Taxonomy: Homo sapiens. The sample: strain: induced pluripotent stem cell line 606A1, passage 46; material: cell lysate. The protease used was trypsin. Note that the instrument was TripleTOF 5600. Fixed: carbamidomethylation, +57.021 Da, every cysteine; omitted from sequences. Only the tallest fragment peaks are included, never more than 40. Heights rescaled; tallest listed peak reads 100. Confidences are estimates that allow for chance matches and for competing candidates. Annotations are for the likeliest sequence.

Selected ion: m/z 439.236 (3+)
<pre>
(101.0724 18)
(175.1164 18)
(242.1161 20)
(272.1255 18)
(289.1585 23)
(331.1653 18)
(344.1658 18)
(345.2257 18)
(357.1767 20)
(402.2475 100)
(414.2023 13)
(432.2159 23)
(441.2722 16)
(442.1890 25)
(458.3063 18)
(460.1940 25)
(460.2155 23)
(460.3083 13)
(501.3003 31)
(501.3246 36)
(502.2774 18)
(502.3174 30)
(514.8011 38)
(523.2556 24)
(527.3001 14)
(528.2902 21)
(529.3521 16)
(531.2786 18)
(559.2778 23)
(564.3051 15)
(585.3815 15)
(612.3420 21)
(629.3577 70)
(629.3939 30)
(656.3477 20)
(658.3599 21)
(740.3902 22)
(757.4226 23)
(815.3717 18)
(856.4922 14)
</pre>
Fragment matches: 175.1164 [y_1+ +R], 289.1585 [y_2+ +N], 402.2475 [y_3+ +L], 501.3003 [y_4+ +V], 629.3577 [y_5+ +Q], 757.4226 [y_6+ +Q], 856.4922 [y_7+ +V], 564.3051 [y_10++ +AAE], 331.1653 [b_4+], 460.1940 [b_5+ +E], 559.2778 [b_6+ +V], 815.3717 [b_8+ +QQ], 612.3420 [y_5-NH3+], 740.3902 [y_6-NH3+], 242.1161 [b_3-H2O+], 442.1890 [b_5-H2O+]
Putative peptide: STAAEVQQVLNR
Reliability: near certain, 99%
Runners-up: none close
PTMs: none
Molecular formula: C54H94N18O20
Backbone bonds with an ion: 9 of 11
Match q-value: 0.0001
Observed mass: 1314.686 Da